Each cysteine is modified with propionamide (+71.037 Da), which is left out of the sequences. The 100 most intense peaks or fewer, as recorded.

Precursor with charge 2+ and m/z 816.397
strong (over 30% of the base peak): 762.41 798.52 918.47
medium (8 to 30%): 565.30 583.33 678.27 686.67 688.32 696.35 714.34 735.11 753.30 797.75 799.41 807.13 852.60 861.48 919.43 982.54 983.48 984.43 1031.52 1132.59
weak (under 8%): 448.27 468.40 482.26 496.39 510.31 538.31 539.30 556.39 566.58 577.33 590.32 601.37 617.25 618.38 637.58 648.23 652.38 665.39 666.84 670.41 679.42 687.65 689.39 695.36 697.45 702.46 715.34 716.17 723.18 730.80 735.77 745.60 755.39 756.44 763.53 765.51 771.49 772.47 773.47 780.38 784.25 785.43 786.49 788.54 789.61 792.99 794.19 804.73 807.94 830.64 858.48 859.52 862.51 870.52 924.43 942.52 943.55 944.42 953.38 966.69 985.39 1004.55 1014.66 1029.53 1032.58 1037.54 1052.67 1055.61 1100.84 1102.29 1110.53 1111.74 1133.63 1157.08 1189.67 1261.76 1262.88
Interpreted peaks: 448.27 = y(4); 482.26 = b(5)-H2O; 577.33 = y(5); 583.33 = b(6)-H2O; 601.37 = b(6); 648.23 = y(6); 696.35 = b(7)-H2O; 697.45 = b(7)-H2O M+1; 714.34 = b(7); 715.34 = b(7) M+1; 762.41 = y(7); 763.53 = y(7) M+1; 771.49 = b(8); 861.48 = y(8); 862.51 = y(8) M+1; 870.52 = b(9); 918.47 = y(9); 919.43 = y(9) M+1; 1031.52 = y(10); 1032.58 = y(10) M+1; 1037.54 = b(11)-H2O; 1055.61 = b(11); 1132.59 = y(11); 1133.63 = y(11) M+1
Putative peptide: ELGAETIGVNAEDASR (secure)
Chemical formula: C66H110N20O28 | Calculated monoisotopic mass: 1630.7798 Da

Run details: Digested with trypsin. Fragmentation was carried out by CID, with LTQ Orbitrap Velos as the instrument. Fragment tolerance: 0.5 m/z.